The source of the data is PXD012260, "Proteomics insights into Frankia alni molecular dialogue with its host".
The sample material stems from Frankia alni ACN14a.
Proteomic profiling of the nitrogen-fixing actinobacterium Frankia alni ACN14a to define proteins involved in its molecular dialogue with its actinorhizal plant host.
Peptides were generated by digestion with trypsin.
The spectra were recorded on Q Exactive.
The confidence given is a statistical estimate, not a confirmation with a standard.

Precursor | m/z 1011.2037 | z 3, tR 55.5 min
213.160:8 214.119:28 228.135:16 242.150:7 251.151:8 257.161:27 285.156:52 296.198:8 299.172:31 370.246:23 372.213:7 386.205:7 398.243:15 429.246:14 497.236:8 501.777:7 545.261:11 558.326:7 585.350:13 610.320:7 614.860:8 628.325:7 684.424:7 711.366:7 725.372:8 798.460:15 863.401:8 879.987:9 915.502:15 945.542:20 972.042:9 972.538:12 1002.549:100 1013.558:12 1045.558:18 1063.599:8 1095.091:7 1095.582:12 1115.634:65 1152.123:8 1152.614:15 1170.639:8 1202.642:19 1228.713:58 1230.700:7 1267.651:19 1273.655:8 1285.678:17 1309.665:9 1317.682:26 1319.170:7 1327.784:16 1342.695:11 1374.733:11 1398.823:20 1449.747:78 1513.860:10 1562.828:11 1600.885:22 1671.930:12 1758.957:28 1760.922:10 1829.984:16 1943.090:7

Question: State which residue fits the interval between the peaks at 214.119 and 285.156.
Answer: Gap of 71.037 observed, consistent with residue mass 71.037 for alanine (A).

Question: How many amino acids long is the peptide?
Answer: The peptide is 30 residues long.

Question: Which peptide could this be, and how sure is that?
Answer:
* GVGAITETNVM[Oxidation]LASASDAVIIGFNVRPQGK: secure

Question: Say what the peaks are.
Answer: 213.16 -> internal VI | 214.12 -> b3+ | 228.14 -> internal VGA | 242.15 -> internal GAI | 257.16 -> a4+ | 285.16 -> b4+ | 370.25 -> a5+ | 398.24 -> b5+ | 429.25 -> y4+ | 501.78 -> y9++ | 558.33 -> y10++ | 585.35 -> y5+ | 610.32 -> b7-H2O+ | 614.86 -> y11++ | 628.33 -> b7+ | 684.42 -> y6+ | 711.37 -> b8-H2O+ | 798.46 -> y7+ | 879.99 -> y17++ | 915.50 -> y18++ | 945.54 -> y8+ | 972.04 -> y19++ | 972.54 -> y19++ iso1 | 1002.55 -> y9+ | 1013.56 -> y20-CH4SO++ | 1045.56 -> y20++ | 1095.09 -> y21++ | 1115.63 -> y10+ | 1152.12 -> y22++ | 1170.64 -> y23-CH4SO++ | 1202.64 -> y23++ | 1228.71 -> y11+ | 1273.66 -> b13+ | 1285.68 -> y25-CH4SO++ | 1317.68 -> y25++ | 1327.78 -> y12+ | 1398.82 -> y13+ | 1513.86 -> y14+ | 1600.89 -> y15+ | 1671.93 -> y16+ | 1758.96 -> y17+ | 1829.98 -> y18+ | 1943.09 -> y19+

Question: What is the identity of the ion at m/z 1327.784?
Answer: The ion y12+ gives the peak at m/z 1327.784; it corresponds to the last 12 residues (VIIGFNVRPQGK), charge 1+.

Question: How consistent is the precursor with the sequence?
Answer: The calculated m/z comes out at 1011.2009, for an error of +2.8 ppm.